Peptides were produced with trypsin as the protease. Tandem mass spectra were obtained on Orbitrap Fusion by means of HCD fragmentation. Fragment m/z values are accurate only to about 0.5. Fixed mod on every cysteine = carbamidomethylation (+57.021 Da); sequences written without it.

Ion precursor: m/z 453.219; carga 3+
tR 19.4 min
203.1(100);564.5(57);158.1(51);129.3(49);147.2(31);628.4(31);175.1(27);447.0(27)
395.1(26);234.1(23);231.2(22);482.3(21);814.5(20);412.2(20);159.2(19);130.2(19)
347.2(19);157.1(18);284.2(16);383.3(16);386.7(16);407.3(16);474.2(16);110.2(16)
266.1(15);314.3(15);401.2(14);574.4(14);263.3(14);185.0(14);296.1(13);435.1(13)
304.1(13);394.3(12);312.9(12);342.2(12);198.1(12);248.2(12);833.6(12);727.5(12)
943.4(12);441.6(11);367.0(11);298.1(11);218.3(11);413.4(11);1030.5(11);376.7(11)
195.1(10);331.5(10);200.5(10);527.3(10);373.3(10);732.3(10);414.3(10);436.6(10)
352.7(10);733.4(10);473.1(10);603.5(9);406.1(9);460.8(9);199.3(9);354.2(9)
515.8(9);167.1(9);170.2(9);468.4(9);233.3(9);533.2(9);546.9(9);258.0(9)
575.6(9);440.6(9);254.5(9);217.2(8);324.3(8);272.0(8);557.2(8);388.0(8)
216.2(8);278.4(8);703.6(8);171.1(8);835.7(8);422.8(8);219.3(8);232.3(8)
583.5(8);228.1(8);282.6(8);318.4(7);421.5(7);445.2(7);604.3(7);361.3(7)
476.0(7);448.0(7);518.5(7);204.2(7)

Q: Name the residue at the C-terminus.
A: Lysine [K].

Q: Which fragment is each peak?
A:
| m/z | ion |
|---|---|
| 147.2 | y1 |
| 284.2 | y2 |
| 412.2 | y3 |
| 527.3 | y4 |
| 628.4 | y5 |
| 727.5 | y6 |
| 814.5 | y7 |
| 943.4 | y8 |
| 1030.5 | y9 |
| 515.8 | y9++ |
| 564.5 | y10++ |
| 231.2 | b2 |
| 129.3 | y1-H2O |
| 394.3 | y3-H2O |
| 203.1 | a2 |
| 110.2 | Imm-H |

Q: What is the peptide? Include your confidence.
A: MVPSESVTDQHK
Reliability: very high
Other contenders: none close

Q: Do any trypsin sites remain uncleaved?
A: Missed sites: 0.

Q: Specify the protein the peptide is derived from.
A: NAD(P)/FAD-dependent oxidoreductase (KEC54_14885, A0AAX3W9I3), residues 1 to 12; number of other genes with the same peptide: 2.

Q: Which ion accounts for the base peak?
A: mz=203.1; ion=a2; description=the first 2 residues (MV), charge 1+, minus CO